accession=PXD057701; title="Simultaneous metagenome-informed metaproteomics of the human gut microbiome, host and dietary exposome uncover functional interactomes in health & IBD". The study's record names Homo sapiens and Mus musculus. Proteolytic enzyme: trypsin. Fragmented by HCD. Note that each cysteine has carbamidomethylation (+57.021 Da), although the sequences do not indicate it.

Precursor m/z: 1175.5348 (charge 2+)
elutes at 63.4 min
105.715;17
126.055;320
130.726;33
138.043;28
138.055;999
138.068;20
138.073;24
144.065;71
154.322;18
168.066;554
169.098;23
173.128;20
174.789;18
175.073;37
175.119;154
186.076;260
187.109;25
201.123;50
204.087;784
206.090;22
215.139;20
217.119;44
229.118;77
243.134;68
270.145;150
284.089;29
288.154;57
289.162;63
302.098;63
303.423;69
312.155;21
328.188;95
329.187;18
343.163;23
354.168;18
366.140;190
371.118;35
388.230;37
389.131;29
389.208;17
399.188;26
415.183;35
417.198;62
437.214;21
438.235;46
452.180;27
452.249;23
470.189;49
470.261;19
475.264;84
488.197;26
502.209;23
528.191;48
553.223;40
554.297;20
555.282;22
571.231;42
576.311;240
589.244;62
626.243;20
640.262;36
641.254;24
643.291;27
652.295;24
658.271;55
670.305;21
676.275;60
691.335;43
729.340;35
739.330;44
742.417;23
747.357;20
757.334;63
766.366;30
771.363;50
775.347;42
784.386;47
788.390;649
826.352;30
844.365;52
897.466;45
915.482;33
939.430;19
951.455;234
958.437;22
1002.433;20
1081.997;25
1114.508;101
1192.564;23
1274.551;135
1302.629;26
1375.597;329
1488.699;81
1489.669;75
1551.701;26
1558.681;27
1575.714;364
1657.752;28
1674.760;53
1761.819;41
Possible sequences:
#1 SSIEGDSVSITCYYPDTSVNR	99%
Mods: only the fixed ones
Elemental formula: C98H152N26O39S
Calculated mass: 2349.0431 Da
Matched intensity: 42%
Protein: Polymeric immunoglobulin receptor (Pigr, O70570)
Position in protein: 29-49
Organism: Mus musculus
Precursor neutral mass: 2349.055 Da
Cleavage: one end was not made by the enzyme
Residues whose order the peaks leave open: G5-D6
Fragment assignments:
- 175.119: y1
- 289.162: y2
- 388.230: y3
- 475.264: y4
- 576.311: y5
- 691.335: y6
- 788.390: y7
- 951.455: y8
- 1114.508: y9
- 1274.551: y10
- 1375.597: y11
- 1488.699: y12
- 1575.714: y13
- 1674.760: y14
- 1761.819: y15
- 175.073: b2
- 288.154: b3
- 417.198: b4
- 589.244: b6
- 676.275: b7
- 775.347: b8
- 771.363: y7-NH3
- 1558.681: y13-NH3
- 1657.752: y14-NH3
- 958.437: y17-H2O++
- 270.145: b3-H2O
- 399.188: b4-H2O
- 571.231: b6-H2O
- 658.271: b7-H2O
- 757.334: b8-H2O
- 844.365: b9-H2O
- 747.357: a8
- 284.089: int. EGD-H2O
- 302.098: int. EGD
- 389.131: int. EGDS
- 415.183: int. IEGD